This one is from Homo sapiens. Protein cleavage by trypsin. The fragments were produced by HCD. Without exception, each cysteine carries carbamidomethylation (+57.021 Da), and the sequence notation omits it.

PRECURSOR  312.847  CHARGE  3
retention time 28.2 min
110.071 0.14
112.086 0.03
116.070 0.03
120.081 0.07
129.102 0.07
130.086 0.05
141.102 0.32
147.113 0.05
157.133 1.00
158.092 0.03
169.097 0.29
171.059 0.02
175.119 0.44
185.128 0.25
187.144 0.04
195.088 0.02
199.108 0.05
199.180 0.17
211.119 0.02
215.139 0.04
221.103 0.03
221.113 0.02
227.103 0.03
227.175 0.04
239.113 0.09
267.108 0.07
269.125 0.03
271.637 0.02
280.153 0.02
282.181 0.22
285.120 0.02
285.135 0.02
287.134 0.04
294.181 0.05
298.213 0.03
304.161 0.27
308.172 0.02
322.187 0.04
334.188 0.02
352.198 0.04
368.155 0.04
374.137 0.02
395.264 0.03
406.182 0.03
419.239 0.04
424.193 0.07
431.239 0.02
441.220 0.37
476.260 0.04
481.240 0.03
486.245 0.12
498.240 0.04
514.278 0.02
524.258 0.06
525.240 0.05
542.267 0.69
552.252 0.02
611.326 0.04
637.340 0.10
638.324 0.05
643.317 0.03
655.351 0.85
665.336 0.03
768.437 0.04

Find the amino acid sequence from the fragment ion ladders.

Precursor at m/z 312.847 and 3+, hence neutral mass 935.519 Da.

With water plus a proton (19.018) as the starting point, the y ladder from the C-terminus reads:
y1 175.119: +156.101 = R
y2 304.161: +129.042 = E
y3 441.220: +137.059 = H
y4 542.267: +101.047 = T
y5 655.351: +113.084 = L/I
y6 768.437: +113.086 = L/I
Gap between the last y ion and the whole peptide (MH+): 168.09 = possibly A + P

In the b series, reading runs from the N-terminus and begins at a proton (1.007):
b2 169.097: +168.090 = possibly A + P
b3 282.181: +113.084 = L/I
b4 395.264: +113.083 = L/I

Together the steps give [gap 168.090]LLTHER, with each open stretch written as its mass. Each L may be isoleucine.

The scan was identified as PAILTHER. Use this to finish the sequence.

The gap of 168.090 is PA, calculated 168.090.
Whole peptide: calculated 935.519 Da, measured 935.519.

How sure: high
Marked peaks:
110.071,immonium H
112.086,immonium R-NH3
141.102,a2
157.133,internal AI-CO
158.092,y1-NH3
169.097,b2
175.119,y1
185.128,internal AI
187.144,internal LT-CO
199.180,internal IL-CO
211.119,internal TH-CO
215.139,internal LT
221.103,internal TH-H2O
221.113,y3^2
227.175,internal IL
239.113,internal TH
267.108,internal HE
271.637,y4^2
282.181,b3
287.134,y2-NH3
298.213,internal AIL
304.161,y2
334.188,internal LTH-H2O
352.198,internal LTH
368.155,internal THE
395.264,b4
424.193,y3-NH3
441.220,y3
481.240,internal LTHE
524.258,y4-H2O
525.240,y4-NH3
542.267,y4
637.340,y5-H2O
638.324,y5-NH3
655.351,y5
768.437,y6